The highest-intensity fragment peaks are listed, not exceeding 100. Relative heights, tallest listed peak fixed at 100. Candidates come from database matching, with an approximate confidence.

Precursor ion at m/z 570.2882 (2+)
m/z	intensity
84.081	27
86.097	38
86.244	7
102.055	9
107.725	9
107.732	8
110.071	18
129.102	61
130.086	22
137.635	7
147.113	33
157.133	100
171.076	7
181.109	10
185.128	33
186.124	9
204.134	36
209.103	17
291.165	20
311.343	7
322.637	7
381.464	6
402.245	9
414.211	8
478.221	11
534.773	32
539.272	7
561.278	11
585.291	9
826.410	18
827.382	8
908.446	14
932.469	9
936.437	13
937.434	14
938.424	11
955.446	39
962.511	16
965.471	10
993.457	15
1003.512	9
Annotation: 147.113 (y1+ +K), 204.134 (y2+ +G), 291.165 (y3+ +S), 826.410 (y7+), 955.446 (y8+ +E), 478.221 (y8++), 534.773 (y9++ +L), 185.128 (b2+ +AL), 585.291 (b5+ +EDR), 936.437 (b8+ +YTS), 993.457 (b9+ +G), 129.102 (y1-H2O+), 130.086 (y1-NH3+), 186.124 (y2-H2O+), 937.434 (y8-H2O+), 938.424 (y8-NH3+), 157.133 (a2+), 908.446 (a8+), 965.471 (a9+), 561.278 (parent-H2O++), 84.081 (immonium K-NH3), 86.097 (immonium L/I), 102.055 (immonium E)
Possible peptides:
1. ALEDRYTSGK	high, 99%
Modifications: none | Chemical formula: C48H78N14O18 | Calculated mass: 1138.5619 Da | Error: -0.0 ppm | Intensity explained: 77% | Cleavages seen: 7 of 9 | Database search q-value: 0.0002 | Source protein: 60S ribosomal protein L27 (ASPBRDRAFT_31532, A0A1L9UG51) | Protein positions: 113-122 | Species: Aspergillus brasiliensis | Residues whose order the peaks leave open: D4-R5, Y6-T7

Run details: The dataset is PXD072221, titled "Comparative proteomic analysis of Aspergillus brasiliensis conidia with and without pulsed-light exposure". Organism(s): Aspergillus brasiliensis CBS 101740. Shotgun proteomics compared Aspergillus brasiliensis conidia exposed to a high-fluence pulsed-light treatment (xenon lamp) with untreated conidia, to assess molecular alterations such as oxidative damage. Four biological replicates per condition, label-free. Digested with trypsin. MS/MS acquired on Q Exactive HF.